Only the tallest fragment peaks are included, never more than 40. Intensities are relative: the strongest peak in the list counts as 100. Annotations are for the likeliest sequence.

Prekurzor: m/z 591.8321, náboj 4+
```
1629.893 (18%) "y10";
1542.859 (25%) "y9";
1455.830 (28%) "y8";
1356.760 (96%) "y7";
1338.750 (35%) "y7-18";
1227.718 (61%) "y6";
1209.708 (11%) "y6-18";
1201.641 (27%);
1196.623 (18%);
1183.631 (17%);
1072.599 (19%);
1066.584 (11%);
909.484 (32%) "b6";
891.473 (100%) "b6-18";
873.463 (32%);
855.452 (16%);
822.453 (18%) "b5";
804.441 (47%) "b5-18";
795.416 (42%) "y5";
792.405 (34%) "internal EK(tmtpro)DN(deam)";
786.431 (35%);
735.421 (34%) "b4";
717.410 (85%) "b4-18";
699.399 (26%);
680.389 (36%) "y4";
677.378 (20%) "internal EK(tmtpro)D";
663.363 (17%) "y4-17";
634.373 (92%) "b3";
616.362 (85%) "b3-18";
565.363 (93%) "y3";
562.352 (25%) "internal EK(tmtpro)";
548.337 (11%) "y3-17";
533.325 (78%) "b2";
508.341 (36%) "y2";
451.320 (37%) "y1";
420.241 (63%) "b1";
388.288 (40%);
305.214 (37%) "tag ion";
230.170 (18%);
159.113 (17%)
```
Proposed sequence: (tmtpro)-DLTTSSVEK(tmtpro)DN(deam)GGK(tmtpro) (confident, 99%)
Elemental formula: C82[13C]21H173N19[15N]6O36
Precursor mass error: -0.4 ppm
Intensity explained: 82%
Order not fixed by the main ion series: none

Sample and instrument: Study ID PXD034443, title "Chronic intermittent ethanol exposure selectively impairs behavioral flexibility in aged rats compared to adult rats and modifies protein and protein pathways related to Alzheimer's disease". The sample was obtained from Rattus norvegicus. Experimental condition: material: hippocampus; time: young adult (8 weeks old at start); tmt mix: ethanol gavage and water gavage rats; fraction: 22. The proteins had been digested by trypsin. The experiment used Q Exactive HF as its mass spectrometer.